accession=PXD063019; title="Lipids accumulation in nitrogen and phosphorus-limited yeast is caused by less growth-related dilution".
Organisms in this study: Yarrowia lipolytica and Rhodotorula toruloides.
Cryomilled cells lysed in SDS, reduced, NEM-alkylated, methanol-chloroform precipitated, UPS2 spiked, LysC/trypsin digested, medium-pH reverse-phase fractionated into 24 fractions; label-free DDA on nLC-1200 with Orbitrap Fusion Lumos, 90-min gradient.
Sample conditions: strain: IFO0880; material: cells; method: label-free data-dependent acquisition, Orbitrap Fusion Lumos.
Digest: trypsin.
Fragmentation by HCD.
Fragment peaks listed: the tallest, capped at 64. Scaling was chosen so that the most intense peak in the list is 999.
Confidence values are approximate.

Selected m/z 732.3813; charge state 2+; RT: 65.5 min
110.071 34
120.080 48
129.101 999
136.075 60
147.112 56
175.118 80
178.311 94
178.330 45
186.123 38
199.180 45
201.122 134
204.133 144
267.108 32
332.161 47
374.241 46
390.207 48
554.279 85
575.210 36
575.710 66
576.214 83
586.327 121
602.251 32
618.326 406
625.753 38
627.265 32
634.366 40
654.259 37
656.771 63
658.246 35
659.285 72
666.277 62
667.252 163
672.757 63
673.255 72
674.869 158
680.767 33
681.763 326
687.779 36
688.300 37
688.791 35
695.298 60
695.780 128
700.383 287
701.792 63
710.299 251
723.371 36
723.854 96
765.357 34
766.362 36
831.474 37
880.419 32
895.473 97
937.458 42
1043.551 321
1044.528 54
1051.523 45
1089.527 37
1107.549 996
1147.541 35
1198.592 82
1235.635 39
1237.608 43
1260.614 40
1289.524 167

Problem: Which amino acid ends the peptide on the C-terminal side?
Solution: It is lysine (K).

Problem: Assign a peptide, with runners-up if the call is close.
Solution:
  DIKPDNFLM[+15.9949]GIGK - 0.99

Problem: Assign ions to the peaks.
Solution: 147.112 [y1], 204.133 [y2], 374.241 [y4], 634.366 [y6], 895.473 [y8], 1107.549 [y10], 554.279 [y10^2+], 1235.635 [y11], 618.326 [y11^2+], 674.869 [y12^2+], 1147.541 [b10], 1260.614 [b11], 129.101 [y1-H2O], 186.123 [y2-H2O], 831.474 [y8-CH4SO], 1043.551 [y10-CH4SO], 1089.527 [y10-H2O], 586.327 [y11-CH4SO^2+], 201.122 [a2], 700.383 [precursor-CH4SO^2+], 723.371 [precursor-H2O^2+], 120.080 [immonium F]

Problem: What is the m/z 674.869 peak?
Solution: m/z 674.869 represents y12^2+, namely the last 12 residues (IKPDNFLMGIGK), charge 2+.

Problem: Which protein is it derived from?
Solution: non-specific serine/threonine protein kinase (RHTO0S_08e02432g, A0A061B0U4, Rhodotorula toruloides), residues 128 to 140 (not unique: other genes encoding it, 3).